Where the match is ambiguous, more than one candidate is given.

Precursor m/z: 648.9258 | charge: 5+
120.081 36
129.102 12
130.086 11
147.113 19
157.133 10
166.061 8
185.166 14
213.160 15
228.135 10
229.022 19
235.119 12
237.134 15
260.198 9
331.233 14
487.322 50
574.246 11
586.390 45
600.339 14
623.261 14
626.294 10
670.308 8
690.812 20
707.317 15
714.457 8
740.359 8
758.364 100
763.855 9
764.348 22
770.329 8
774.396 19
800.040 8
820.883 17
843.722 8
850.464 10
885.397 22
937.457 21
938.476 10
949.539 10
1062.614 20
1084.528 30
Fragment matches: 120.08 = imm. F | 129.10 = y1-H2O | 130.09 = y1-NH3 | 147.11 = y1 | 157.13 = a2 | 228.14 = int. LN | 235.12 = int. PH | 260.20 = y2 | 331.23 = y3 | 487.32 = y4 | 586.39 = y5 | 623.26 = int. PHLC(+57.02)D | 690.81 = b12++ | 714.46 = y6 | 740.36 = b7-H2O | 758.36 = b7 | 764.35 = b13++ | 770.33 = int. PHLC(+57.02)DF | 800.04 = b20+++ | 820.88 = b14++ | 885.40 = b15++
Top hit: LATDKNDPHLC(+57.02)DFIETHYLNEQVK(+27.99)AIK [possible, 40%]; or something else [possible, 60%]
Observed mass: 3239.593 Da

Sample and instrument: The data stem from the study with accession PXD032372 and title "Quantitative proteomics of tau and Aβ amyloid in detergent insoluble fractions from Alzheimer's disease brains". The sample material stems from Homo sapiens. Conditions of this sample: material: frontal cortex; clinical group: Alzheimer's disease. Protease: trypsin. The instrument was Orbitrap Eclipse, and the fragmentation method was HCD.